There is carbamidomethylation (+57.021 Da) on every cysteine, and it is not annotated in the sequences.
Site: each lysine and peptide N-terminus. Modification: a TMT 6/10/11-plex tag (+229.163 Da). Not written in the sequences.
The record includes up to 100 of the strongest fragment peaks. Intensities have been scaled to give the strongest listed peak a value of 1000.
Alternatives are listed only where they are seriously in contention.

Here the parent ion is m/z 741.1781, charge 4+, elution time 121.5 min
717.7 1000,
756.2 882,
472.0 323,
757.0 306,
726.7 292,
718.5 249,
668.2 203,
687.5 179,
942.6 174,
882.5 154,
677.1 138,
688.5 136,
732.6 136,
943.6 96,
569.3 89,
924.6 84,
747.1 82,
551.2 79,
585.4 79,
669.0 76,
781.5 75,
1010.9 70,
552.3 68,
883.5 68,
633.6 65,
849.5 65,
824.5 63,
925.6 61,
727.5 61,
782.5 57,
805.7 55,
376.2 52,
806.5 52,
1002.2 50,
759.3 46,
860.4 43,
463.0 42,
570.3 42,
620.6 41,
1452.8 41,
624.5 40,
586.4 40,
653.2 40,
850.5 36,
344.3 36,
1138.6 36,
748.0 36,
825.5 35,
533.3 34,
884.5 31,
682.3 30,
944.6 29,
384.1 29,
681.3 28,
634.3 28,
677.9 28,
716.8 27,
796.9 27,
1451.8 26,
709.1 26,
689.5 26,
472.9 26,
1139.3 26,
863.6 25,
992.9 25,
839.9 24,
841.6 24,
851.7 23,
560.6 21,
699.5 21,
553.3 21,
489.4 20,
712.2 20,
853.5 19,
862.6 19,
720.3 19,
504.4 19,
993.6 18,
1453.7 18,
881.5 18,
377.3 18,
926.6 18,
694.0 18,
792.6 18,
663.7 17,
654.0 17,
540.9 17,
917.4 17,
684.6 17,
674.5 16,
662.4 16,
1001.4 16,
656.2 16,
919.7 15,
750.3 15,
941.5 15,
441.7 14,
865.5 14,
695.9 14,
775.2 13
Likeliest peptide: IEIPVTPTGQSVPSSPSIPGTPTLK, probability 99%
Chemical formula: C128[13C]8H227N29[15N]2O41; Calculated monoisotopic mass: 2960.6840 Da; Intensity explained: 54%; Bond coverage: 9 of 24; Order not shown by the fragments: I1-I3, P4-V5, P7-G9, Q10-S11, P13-I18, P19-T21, P22-L24
Fragment annotation: 376.2: y(1), 377.3: y(1) M+1, 472.0: y(7)^2, 569.3: b(9)^2, 585.4: b(3), 586.4: b(3) M+1, 677.1: b(11)^2, 687.5: y(4), 717.7: b(12)-H2O^2, 726.7: b(12)^2, 747.1: y(13)-H2O^2, 756.2: y(13)^2, 781.5: b(5), 805.7: y(14)^2, 882.5: b(6), 883.5: b(6) M+1, 924.6: y(7)-H2O, 942.6: y(7), 943.6: y(7) M+1, 1451.8: b(12)

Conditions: In terms of species, the sample is from Homo sapiens. Sample details: fraction: 17. The protein sample was treated with trypsin for digestion. Precursors were fragmented using CID; instrument: Orbitrap Fusion Lumos. Fragments were measured at unit resolution, so match them within 0.5 m/z.